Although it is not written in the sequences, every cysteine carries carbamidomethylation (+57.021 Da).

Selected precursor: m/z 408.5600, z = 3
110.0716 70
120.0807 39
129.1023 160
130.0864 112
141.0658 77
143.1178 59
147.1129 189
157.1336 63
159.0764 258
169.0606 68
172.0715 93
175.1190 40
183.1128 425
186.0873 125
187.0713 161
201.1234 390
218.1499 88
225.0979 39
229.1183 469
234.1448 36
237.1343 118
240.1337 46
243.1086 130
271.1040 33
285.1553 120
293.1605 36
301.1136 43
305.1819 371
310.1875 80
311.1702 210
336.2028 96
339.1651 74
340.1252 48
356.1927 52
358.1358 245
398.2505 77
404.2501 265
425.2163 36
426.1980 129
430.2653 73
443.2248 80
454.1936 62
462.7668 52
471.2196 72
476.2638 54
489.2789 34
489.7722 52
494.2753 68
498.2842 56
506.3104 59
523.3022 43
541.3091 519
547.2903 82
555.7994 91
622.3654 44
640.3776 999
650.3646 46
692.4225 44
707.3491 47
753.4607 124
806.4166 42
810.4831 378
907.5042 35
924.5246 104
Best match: IDANGIVHVSAK
Reliability: high, 90%
Lower-ranked matches: none found
Elemental formula: C53H90N16O17; Mass error: -7.2 ppm; Share of listed intensity explained: 77%; Bond coverage: 11 of 11; From protein: Stress-70 protein, mitochondrial (HSPA9, P38646); Taxon: Homo sapiens; Stretches of unproven order: none
Labelled peaks: H immonium 110.0716 | y1-H2O+ 129.1023 | y1-NH3+ 130.0864 | internal SA-H2O 141.0658 | y1+ 147.1129 | internal SA 159.0764 | internal NG 172.0715 | internal AN 186.0873 | internal DA 187.0713 | a2+ 201.1234 | y2+ 218.1499 | b2+ 229.1183 | internal VH 237.1343 | internal ANG 243.1086 | internal NGI 285.1553 | internal DAN 301.1136 | y3+ 305.1819 | internal VHV 336.2028 | internal ANGI 356.1927 | internal DANG 358.1358 | y4+ 404.2501 | a5+ 443.2248 | b5-NH3+ 454.1936 | y9++ 462.7668 | b5+ 471.2196 | y10-H2O++ 489.2789 | y10-NH3++ 489.7722 | y10++ 498.2842 | y5-H2O+ 523.3022 | y5+ 541.3091 | y11-NH3++ 547.2903 | y11++ 555.7994 | y6-H2O+ 622.3654 | y6+ 640.3776 | y7+ 753.4607 | y8+ 810.4831 | y9-NH3+ 907.5042 | y9+ 924.5246

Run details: The sample was taken from Homo sapiens. Fragmentation: HCD.